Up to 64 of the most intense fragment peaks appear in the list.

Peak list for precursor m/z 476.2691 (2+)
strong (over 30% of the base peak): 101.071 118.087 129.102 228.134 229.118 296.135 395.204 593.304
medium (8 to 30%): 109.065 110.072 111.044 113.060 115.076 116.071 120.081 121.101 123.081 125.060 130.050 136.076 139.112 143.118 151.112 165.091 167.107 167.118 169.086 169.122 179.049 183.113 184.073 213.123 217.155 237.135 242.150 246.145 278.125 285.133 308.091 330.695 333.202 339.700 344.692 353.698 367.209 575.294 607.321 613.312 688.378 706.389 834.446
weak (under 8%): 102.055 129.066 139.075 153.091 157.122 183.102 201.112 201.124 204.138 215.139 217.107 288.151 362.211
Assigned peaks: 101.071: Q immonium | 110.072: H immonium | 118.087: y1+ | 215.139: internal TL | 228.134: y2-H2O+ | 229.118: y2-NH3+ | 237.135: internal HV | 242.150: internal LQ | 246.145: y2+ | 278.125: b3-H2O+ | 288.151: b6-H2O++ | 296.135: b3+ | 344.692: b7-H2O++ | 353.698: b7++ | 367.209: a4+ | 395.204: b4+ | 575.294: b6-H2O+ | 593.304: b6+ | 688.378: b7-H2O+ | 706.389: b7+ | 834.446: b8+
Leading candidate: ASHVPTLQV - almost certain
Mods: none
Chemical formula: C42H70N12O13
Theoretical neutral mass: 950.5185 Da
Error: +5.4 ppm
Explained intensity: 54%
Bond coverage: 5 of 8
Source protein: ATP synthase F(1) complex subunit delta, mitochondrial (Atp5f1d, Q9D3D9)
Location: 71-79
Species: Mus musculus
Observed mass: 950.524 Da
Order taken from the database: A1-H3, P5-T6

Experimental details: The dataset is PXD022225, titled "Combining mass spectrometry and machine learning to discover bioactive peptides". This one is from Mus musculus. These peptides were analyzed without prior protease digestion. Fragmentation type: HCD.